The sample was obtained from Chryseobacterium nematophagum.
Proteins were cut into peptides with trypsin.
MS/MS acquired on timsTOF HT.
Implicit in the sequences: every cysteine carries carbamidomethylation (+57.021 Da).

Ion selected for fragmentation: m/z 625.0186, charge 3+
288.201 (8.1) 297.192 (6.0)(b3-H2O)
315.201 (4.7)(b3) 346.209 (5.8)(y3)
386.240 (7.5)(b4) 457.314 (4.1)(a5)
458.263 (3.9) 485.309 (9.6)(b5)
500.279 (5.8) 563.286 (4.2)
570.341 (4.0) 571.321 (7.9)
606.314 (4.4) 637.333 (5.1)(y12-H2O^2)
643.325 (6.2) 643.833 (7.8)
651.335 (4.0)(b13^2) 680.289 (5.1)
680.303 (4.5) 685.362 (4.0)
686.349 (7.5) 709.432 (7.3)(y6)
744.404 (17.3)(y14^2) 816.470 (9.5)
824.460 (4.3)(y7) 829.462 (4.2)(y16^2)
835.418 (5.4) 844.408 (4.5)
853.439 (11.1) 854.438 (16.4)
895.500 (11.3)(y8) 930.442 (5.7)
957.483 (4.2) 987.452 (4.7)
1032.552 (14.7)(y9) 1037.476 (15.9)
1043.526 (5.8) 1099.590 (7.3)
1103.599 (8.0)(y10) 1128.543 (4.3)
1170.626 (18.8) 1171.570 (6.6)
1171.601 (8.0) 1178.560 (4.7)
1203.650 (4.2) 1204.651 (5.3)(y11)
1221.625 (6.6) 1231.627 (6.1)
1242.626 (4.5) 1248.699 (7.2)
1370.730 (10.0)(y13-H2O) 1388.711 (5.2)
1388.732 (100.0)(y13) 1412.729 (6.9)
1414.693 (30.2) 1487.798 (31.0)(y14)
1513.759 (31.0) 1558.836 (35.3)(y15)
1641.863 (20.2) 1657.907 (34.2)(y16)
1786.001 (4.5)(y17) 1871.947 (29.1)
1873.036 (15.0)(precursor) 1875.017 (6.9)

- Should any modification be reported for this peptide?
  No modification to report.

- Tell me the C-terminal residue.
  Lysine, i.e. K.

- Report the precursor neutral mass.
  A neutral mass of 1872.034 Da follows from (m/z − 1.00728) × 3.

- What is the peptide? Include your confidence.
  SKVAVPSTAHADHLIQAK [almost certain, 99%]

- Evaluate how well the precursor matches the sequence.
  Referenced to the computed m/z of 625.0145, the error is +6.5 ppm.

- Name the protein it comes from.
  Aconitate hydratase A (D1632_00970, A0A3M7LEP3), residues 84 to 101 (not unique: other genes encoding it, 1).